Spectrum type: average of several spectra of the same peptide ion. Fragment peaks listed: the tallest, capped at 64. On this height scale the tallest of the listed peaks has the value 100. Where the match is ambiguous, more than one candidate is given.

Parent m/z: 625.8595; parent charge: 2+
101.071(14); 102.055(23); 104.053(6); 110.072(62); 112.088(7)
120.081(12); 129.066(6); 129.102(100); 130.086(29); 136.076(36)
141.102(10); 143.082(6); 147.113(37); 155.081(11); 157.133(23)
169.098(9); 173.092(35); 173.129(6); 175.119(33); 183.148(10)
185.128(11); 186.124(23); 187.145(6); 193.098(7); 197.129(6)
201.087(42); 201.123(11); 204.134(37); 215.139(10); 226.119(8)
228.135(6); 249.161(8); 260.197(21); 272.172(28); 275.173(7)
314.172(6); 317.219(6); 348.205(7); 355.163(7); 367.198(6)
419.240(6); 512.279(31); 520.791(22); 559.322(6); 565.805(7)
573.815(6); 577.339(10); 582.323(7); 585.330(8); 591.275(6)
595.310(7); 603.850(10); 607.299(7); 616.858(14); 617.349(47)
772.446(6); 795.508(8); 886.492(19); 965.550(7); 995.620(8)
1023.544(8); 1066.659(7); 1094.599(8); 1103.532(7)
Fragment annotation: [(175.12, "y1 +R"), (272.17, "y2 +P"), (419.24, "y3 +F"), (520.79, "y8²⁺"), (577.34, "y9²⁺ +L"), (348.21, "b3 +PLH"), (772.45, "y6-NH3"), (886.49, "y7-NH3"), (1023.54, "y8-NH3"), (512.28, "y8-NH3²⁺"), (183.15, "a2"), (616.86, "precursor-H2O²⁺"), (617.35, "precursor-NH3²⁺"), (110.07, "immonium H"), (112.09, "immonium R-NH3"), (120.08, "immonium F")]
Likeliest peptide: PLHNLTRFPR (prob. 99%)
Modified residues: none; Calculated monoisotopic mass: 1249.7044 Da; Backbone bonds with an ion: 6 of 9; Taxon: Escherichia coli; Residues whose order the peaks leave open: N4-R7

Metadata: The sample is from Escherichia coli. Fragmentation method: HCD.